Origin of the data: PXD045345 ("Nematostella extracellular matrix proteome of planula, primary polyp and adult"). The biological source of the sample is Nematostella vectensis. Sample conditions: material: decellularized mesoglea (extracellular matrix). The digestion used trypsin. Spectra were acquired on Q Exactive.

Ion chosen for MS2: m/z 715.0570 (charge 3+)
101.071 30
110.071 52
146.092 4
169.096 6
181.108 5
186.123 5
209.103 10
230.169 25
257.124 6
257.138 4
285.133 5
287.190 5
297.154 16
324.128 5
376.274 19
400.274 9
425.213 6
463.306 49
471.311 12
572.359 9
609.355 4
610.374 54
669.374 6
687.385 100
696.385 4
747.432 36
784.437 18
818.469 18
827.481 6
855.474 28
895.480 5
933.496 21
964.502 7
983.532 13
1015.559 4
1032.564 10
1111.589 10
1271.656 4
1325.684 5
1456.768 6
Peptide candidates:
* [TMT6plex]-GLATDPAQQVDAHFSK[TMT6plex] (prob. 99%)
Monoisotopic mass: 2142.1475 Da; Error: +0.8 ppm; Explained intensity: 95%; Protein: Uncharacterized protein (NEMVEDRAFT_v1g142064, A7T1P5); Protein positions: 365-380; Protein's organism: Nematostella vectensis; Observed mass: 2142.149 Da; Order taken from the database: none
Labelled peaks: y1 (376.274); y2 (463.306); y3 (610.374); y4 (747.432); y5 (818.469); y6 (933.496); y7 (1032.564); y11 (1456.768); b1 (287.190); b2 (400.274); b3 (471.311); b4 (572.359); b5 (687.385); b6 (784.437); b7 (855.474); b8 (983.532); b9 (1111.589); b11 (1325.684); y9-NH3 (1271.656); b5-H2O (669.374); a7 (827.481); int PA (169.096); int AH-CO (181.108); int AH (209.103); int QQ (257.124); int HF-CO (257.138); int HF (285.133); int PAQ (297.154); int DAH (324.128); int PAQQ (425.213); immonium Q (101.071); immonium H (110.071); intact tag (230.169)